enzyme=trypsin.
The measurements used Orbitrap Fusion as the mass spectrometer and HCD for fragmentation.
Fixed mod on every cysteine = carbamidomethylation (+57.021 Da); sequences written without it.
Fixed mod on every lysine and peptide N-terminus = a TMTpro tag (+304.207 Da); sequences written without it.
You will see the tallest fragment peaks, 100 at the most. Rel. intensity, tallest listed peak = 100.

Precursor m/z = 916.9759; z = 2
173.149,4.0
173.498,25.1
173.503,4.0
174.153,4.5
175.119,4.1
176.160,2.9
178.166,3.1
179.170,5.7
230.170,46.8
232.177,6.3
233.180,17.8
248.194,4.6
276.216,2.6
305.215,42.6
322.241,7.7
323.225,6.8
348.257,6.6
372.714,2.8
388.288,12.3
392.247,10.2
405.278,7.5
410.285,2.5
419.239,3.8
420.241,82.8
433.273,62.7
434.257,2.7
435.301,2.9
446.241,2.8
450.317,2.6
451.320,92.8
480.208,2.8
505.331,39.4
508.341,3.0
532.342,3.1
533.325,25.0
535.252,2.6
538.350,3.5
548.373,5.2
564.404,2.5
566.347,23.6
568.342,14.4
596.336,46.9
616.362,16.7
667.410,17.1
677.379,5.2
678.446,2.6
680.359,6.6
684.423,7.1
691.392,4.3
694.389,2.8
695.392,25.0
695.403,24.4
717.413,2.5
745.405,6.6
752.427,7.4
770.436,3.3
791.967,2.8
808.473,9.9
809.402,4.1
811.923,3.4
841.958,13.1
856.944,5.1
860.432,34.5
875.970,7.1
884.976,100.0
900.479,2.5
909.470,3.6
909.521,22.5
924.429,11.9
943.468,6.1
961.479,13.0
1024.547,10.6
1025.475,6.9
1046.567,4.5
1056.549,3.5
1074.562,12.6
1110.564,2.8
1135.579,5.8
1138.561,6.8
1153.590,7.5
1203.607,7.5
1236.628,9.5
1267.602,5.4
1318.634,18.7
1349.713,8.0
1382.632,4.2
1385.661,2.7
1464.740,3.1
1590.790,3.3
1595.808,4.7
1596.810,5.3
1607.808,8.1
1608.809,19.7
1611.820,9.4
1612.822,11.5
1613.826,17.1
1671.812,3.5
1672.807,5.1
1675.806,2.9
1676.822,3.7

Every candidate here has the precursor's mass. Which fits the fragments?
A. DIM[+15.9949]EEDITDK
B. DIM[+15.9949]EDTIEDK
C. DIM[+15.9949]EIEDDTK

(B)
How many b and y ions match? 10 for A, 16 for B and 8 for C.

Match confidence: 99%
Peaks accounted for:
451.32  y1 +K
566.35  y2 +D
695.39  y3 +E
808.47  y4 +I
909.52  y5 +T
1024.55  y6 +D
1153.59  y7 +E
420.24  b1 +D
533.33  b2 +I
680.36  b3 +M[+15.9949]
809.40  b4 +E
924.43  b5 +D
1025.48  b6 +T
1138.56  b7 +I
1267.60  b8 +E
1382.63  b9 +D
677.38  y3-18
1135.58  y7-18
1236.63  y8-64
1349.71  y9-64
616.36  b3-64
745.41  b4-64
860.43  b5-64
961.48  b6-64
1074.56  b7-64
1203.61  b8-64
1318.63  b9-64
392.25  a1
505.33  a2
1110.56  a7
884.98  precursor-64(2+)
305.22  cleaved tag